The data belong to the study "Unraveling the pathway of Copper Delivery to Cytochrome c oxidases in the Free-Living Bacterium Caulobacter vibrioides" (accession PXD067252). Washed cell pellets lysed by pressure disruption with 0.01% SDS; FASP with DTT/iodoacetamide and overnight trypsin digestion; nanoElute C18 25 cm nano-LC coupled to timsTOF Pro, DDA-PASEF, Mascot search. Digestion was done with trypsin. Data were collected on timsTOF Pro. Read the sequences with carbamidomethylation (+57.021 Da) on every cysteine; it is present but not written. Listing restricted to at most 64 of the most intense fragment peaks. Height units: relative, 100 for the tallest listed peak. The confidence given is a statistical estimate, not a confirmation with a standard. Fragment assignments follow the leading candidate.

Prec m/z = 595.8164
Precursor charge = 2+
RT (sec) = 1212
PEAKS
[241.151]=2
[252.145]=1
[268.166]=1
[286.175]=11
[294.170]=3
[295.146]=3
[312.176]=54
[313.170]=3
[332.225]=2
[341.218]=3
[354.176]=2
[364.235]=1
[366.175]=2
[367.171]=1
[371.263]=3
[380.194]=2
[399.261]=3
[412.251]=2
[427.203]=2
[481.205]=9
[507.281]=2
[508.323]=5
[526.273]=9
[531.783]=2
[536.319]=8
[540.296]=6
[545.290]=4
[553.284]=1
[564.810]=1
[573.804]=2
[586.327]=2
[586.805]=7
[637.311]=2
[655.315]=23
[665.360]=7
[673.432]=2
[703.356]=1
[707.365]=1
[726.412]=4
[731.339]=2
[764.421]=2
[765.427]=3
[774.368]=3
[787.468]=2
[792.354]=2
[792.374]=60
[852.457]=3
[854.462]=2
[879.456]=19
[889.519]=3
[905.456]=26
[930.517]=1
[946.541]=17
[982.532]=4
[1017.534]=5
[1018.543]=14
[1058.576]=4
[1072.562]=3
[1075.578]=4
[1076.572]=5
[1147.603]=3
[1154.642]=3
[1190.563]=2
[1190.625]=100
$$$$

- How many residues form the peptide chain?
  It contains 10 residues.

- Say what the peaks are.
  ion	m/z
prec	1190.625
y6	792.374
y2	312.176
y7	905.456
y5	655.315
b8	879.456
y8	1018.543
b3	286.175
y4	526.273
HEVD internal	481.205
b5	536.319
b6	665.360
prec-H2O^2+	586.805
a5	508.323
y9^2+	545.290
b4	399.261
y2-NH3	295.146
y6-H2O	774.368
y9-NH3	1072.562
a4	371.263
y3	427.203
HEV internal	366.175
y5-H2O	637.311
b7	764.421
LHE internal	380.194
LLH internal	364.235
b3-H2O	268.166

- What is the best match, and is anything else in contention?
  TALLHEVDHR, 99%

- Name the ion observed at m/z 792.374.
  You are looking at y6 at m/z 792.374, which corresponds to the last 6 residues (HEVDHR), charge 1+.

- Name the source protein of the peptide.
  Photosensory histidine protein kinase LovK (lovK, A0A0H3C379), residues 172 to 181.